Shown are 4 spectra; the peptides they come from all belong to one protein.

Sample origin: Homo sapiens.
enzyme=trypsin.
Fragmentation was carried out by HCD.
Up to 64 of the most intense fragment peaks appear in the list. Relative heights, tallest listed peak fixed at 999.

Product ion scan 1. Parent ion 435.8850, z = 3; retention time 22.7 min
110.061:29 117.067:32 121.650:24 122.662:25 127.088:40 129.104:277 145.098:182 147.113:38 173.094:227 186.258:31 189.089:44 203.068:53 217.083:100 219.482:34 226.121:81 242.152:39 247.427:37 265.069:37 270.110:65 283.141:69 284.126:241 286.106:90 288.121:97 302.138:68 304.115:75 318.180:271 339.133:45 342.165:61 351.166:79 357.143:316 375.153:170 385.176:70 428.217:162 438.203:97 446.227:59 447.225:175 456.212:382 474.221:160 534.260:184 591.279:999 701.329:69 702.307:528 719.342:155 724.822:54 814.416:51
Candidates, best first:
  ATDSVLQGSEGNK, probability 99%
Peak labels: 129.104 [y1-H2O], 145.098 [a2], 147.113 [y1], 173.094 [b2], 189.089 [internal TD-CO], 203.068 [internal DS], 217.083 [internal TD], 242.152 [internal LQ], 270.110 [b3-H2O], 284.126 [internal DSV-H2O], 286.106 [internal TDS-H2O], 288.121 [b3], 302.138 [internal DSV], 304.115 [internal TDS], 318.180 [y3], 351.166 [y7-H2O^2+], 357.143 [b4-H2O], 375.153 [b4], 446.227 [a5], 447.225 [y4], 456.212 [b5-H2O], 474.221 [b5], 534.260 [y5], 591.279 [y6], 701.329 [y7-H2O], 702.307 [y7-NH3], 719.342 [y7], 814.416 [y8-H2O]

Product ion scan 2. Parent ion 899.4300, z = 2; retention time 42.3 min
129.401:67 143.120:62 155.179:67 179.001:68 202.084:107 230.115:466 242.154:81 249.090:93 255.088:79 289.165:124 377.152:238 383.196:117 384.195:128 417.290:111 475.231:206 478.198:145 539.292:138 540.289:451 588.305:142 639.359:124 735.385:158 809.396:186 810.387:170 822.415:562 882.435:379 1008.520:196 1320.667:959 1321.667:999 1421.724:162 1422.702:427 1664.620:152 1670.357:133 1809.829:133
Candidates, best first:
  TQM(+15.99)TPTNSVSFLGENR, probability 99%
Peak labels: 202.084 [internal NS], 230.115 [b2], 289.165 [y2], 377.152 [b3], 475.231 [y4], 478.198 [b4], 735.385 [y6], 822.415 [y7], 1008.520 [y9], 1320.667 [y12], 1321.667 [y12 iso1], 1421.724 [y13]

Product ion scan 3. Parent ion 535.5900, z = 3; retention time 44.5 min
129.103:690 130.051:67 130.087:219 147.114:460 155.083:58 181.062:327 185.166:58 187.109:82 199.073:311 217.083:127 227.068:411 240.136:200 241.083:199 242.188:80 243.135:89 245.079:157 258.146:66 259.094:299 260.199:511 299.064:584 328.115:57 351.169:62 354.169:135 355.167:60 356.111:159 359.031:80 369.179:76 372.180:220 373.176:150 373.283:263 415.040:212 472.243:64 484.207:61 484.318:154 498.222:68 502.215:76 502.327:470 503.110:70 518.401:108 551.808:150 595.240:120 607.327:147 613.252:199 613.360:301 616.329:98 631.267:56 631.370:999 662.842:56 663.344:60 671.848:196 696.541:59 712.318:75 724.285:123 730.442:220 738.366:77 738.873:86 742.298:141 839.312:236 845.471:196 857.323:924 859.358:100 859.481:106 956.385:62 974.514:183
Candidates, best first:
  EDEEKEDVEELLK, probability 90%
Peak labels: 129.103 [y1-H2O], 130.087 [y1-NH3], 147.114 [y1], 217.083 [a2], 227.068 [b2-H2O], 240.136 [internal EK-H2O], 241.083 [internal EE-H2O], 242.188 [y2-H2O], 243.135 [internal EL], 245.079 [b2], 258.146 [internal EK], 259.094 [internal EE], 260.199 [y2], 354.169 [internal EEL-H2O], 356.111 [b3-H2O], 372.180 [internal EEL], 373.176 [internal KED], 373.283 [y3], 472.243 [internal KEDV], 484.318 [y4-H2O], 502.215 [internal DEEK], 502.327 [y4], 551.808 [y9^2+], 607.327 [y10-H2O^2+], 613.252 [b5-H2O], 613.360 [y5-H2O], 616.329 [y10^2+], 631.267 [b5], 631.370 [y5], 671.848 [y11-H2O^2+], 730.442 [y6], 738.366 [y12^2+], 738.873 [y12^2+ iso1], 742.298 [b6-H2O], 845.471 [y7], 857.323 [b7-H2O], 956.385 [b8-H2O], 974.514 [y8]

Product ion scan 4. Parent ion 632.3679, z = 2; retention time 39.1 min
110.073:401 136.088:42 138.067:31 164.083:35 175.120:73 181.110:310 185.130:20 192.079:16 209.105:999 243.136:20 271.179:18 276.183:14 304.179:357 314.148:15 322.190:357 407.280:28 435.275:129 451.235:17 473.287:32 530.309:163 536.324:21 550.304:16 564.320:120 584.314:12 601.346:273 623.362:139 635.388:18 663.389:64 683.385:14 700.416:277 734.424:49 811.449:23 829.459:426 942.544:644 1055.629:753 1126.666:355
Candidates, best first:
  HAILEVAGGQLR, probability 99%
Peak labels: 110.073 [imm. H], 175.120 [y1], 181.110 [a2], 185.130 [internal AI], 209.105 [b2], 243.136 [internal LE], 271.179 [y2-NH3], 304.179 [b3-H2O], 314.148 [internal AGGQ], 322.190 [b3], 407.280 [a4], 435.275 [b4], 473.287 [y4], 530.309 [y5], 536.324 [a5], 564.320 [b5], 584.314 [y6-NH3], 601.346 [y6], 623.362 [parent-H2O^2+], 635.388 [a6], 663.389 [b6], 683.385 [y7-NH3], 700.416 [y7], 734.424 [b7], 811.449 [y8-H2O], 829.459 [y8], 942.544 [y9], 1055.629 [y10], 1126.666 [y11]

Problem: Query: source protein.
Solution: Aprataxin and PNK-like factor (APLF, Q8IW19).

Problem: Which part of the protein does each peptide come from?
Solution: HAILEVAGGQLR (42-53), TQMTPTNSVSFLGENR (155-170), ATDSVLQGSEGNK (361-373), EDEEKEDVEELLK (490-502).

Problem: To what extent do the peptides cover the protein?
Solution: 11% coverage, from 54 of 511 residues.